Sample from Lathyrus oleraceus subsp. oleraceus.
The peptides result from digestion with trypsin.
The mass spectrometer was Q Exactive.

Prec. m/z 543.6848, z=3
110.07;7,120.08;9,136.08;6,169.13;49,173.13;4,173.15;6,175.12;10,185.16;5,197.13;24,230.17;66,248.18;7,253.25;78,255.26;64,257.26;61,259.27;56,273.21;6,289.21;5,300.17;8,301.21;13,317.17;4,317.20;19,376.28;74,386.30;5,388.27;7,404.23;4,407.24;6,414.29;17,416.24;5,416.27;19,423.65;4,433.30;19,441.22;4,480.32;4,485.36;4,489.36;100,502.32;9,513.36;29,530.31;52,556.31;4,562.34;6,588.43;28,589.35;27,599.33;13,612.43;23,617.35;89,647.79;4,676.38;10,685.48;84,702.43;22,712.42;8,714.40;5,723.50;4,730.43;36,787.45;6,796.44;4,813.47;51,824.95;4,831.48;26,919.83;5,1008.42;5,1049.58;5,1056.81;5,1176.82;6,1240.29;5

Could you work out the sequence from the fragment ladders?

A neutral mass of 1628.033 Da follows from the precursor at m/z 543.6848 with charge 3+.

The y series is read from the C-terminus and starts from water plus a proton (19.018):
y1 376.28: +357.26 = K(+229.16)
y2 489.36: +113.08 = L/I
y3 588.43: +99.07 = V
y4 685.48: +97.05 = P
End of the y ladder to MH+: 943.56 = a gap, not read here

Start at 1.007 (a proton) and follow the b series from the N-terminus:
b1 317.20: +316.19 = S with the terminal +229.16
b2 416.27: +99.07 = V
b3 530.31: +114.04 = N
b4 617.35: +87.04 = S
b5 730.43: +113.08 = L/I
b6 831.48: +101.05 = T

From b 831.48, y 685.48 and the neutral mass: 113.09 = L/I

So the match is [TMT6plex]-SVNSLTLPVLK[TMT6plex], and its mass works out to 1628.028 Da. The mass differences alone cannot distinguish L from I.

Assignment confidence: almost certain, 99%
Fragment matches: y2 (489.36), b4 (617.35), y4 (685.48), y1 (376.28), cleaved tag (230.17), b3 (530.31), b6-H2O (813.47), int. PV-CO (169.13), b5 (730.43), y3 (588.43), a4 (589.35), b6 (831.48), int. PV (197.13), a5 (702.43), b1 (317.20), b2 (416.27), b4-H2O (599.33), a3 (502.32), b5-H2O (712.42), a2 (388.27), a1 (289.21)